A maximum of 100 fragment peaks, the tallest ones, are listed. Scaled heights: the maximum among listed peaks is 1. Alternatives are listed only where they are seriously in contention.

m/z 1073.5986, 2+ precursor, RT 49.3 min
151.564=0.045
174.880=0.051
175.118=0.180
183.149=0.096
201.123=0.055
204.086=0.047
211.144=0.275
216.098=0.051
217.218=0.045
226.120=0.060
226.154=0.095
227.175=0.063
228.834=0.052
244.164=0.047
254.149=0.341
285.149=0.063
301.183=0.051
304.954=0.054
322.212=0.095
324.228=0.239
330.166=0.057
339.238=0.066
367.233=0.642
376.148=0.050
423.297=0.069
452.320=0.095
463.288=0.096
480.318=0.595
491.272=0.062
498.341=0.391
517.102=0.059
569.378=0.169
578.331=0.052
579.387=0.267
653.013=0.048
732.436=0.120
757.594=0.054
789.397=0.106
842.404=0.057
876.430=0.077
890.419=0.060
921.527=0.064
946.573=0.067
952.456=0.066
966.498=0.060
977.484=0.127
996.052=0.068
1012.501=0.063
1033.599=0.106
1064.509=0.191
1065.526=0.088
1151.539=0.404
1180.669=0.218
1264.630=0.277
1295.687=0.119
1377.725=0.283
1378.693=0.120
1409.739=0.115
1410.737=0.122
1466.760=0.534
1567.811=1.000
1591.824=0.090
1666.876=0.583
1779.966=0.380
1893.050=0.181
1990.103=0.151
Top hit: [Carbamidomethyl]-VPIIVTGNDFSTLYAPLIR
Chance of being right: 0.85
Alternatives: something else (0.15)
Formula: C100H160N24O28
Precursor mass error: -0.3 ppm
Bond coverage: 15 of 18
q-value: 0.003
Measured neutral mass: 2145.183 Da
Residues whose order the peaks leave open: T12-L13, P16-I18
Ions assigned: y14+ (1567.811), b3+ (367.233), b4+ (480.318), y15+ (1666.876), y13+ (1466.760), y4+ (498.341), y16+ (1779.966), b2+ (254.149), int. PI (211.144), b5+ (579.387), int. PII (324.228), y10+ (1180.669), y17+ (1893.050), y1+ (175.118), y5+ (569.378), y18+ (1990.103), y12+ isotope (1410.737), y6+ (732.436), y11+ (1295.687), y12+ (1409.739), y9+ (1033.599), int. PI-CO (183.149), a2+ (226.154), a4+ (452.320), int. PIIV (423.297), y8+ (946.573), a3+ (339.238), int. II (227.175), int. VT (201.123)

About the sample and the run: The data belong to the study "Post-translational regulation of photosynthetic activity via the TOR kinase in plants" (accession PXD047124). Origin (species): Nicotiana benthamiana. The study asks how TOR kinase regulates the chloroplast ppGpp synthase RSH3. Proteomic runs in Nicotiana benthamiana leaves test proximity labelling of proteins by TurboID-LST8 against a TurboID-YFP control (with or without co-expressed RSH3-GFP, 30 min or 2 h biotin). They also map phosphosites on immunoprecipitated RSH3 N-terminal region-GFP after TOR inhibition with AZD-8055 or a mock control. Recorded for this sample: material: leaf; treatment: biotin labelling; extract: streptavidin enrichment of biotinylated proteins. Proteins were subjected to digestion with trypsin. The spectra come from Q Exactive, and fragmentation was by HCD.